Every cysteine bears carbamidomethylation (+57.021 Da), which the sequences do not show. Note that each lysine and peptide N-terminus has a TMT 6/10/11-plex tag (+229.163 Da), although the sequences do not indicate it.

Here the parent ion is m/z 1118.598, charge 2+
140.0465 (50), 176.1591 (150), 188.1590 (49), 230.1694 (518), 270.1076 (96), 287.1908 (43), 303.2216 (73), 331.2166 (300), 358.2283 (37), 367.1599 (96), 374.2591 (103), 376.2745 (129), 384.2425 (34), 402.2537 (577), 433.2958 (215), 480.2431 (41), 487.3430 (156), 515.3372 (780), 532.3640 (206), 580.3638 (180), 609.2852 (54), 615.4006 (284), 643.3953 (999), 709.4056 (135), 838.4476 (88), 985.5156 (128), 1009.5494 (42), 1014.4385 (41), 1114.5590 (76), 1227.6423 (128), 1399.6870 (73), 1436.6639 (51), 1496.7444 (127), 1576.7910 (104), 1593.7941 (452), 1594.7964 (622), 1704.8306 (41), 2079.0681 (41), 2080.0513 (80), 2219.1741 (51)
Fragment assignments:
- 376.27: y1+ +K
- 433.30: y2+ +G
- 580.36: y3+ +F
- 709.41: y4+ +E
- 838.45: y5+ +E
- 985.52: y6+ +F
- 1114.56: y7+ +E
- 1227.64: y8+ +I
- 1399.69: y10+ +GD
- 1496.74: y11+ +P
- 1593.79: y12+ +P
- 331.22: b1+ +T
- 402.25: b2+ +A
- 515.34: b3+ +L
- 643.40: b4+ +Q
- 1009.55: b8+
- 1704.83: y13-NH3+
- 384.24: b2-H2O+
- 303.22: a1+
- 374.26: a2+
- 487.34: a3+
- 615.40: a4+
- 270.11: PGD internal
- 367.16: PPGD internal
- 480.24: PPGDI internal
- 609.29: PPGDIE internal
- 230.17: cleaved tag
- 1594.80: y12+ M+1
Potential peptides:
1) TALQPPGDIEFEEFGK: high
Chemical formula: C97[13C]8H160N20[15N]2O31
Calculated monoisotopic mass: 2235.1829 Da
Bonds covered: 14 of 15
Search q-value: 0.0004

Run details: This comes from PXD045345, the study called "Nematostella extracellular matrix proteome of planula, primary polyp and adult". The sample derives from Nematostella vectensis. Recorded for this sample: material: decellularized mesoglea (extracellular matrix). For digestion, trypsin was used. Instrument of acquisition: Q Exactive.